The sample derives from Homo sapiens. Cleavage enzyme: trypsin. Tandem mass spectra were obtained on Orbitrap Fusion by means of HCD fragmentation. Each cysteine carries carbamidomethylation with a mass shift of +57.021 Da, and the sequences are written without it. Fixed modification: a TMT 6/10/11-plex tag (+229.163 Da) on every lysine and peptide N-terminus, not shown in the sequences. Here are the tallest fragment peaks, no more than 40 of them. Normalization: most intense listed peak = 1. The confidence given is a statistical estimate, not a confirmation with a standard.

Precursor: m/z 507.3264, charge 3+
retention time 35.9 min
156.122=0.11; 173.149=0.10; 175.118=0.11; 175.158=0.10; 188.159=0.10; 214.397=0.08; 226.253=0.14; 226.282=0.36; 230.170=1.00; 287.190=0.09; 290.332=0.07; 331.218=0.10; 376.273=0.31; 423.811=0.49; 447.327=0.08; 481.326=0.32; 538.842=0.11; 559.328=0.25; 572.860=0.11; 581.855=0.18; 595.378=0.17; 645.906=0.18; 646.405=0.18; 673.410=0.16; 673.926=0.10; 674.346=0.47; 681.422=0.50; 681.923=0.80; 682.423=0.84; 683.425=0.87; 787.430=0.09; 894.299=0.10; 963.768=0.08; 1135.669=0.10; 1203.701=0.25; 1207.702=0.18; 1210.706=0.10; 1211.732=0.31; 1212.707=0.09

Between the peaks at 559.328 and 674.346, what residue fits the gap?
The gap equals 115.018 and corresponds to aspartate (D), which has a residue mass of 115.027.

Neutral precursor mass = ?
Using (m/z − 1.00728) × 3, the mass is 1518.957 Da.

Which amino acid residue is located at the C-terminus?
The residue is lysine (K).

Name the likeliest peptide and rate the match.
TIDDLKK
Probability: 99%

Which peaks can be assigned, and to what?
230.170 is whole tag; 423.811 is y3++; 674.346 is b4+; 481.326 is y4++; 376.273 is y1+; 559.328 is b3+; 595.378 is y6++; 572.860 is b6++; 538.842 is y5++; 331.218 is b1+; 787.430 is b5+

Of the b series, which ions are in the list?
b1, b3, b4, b5 and b6.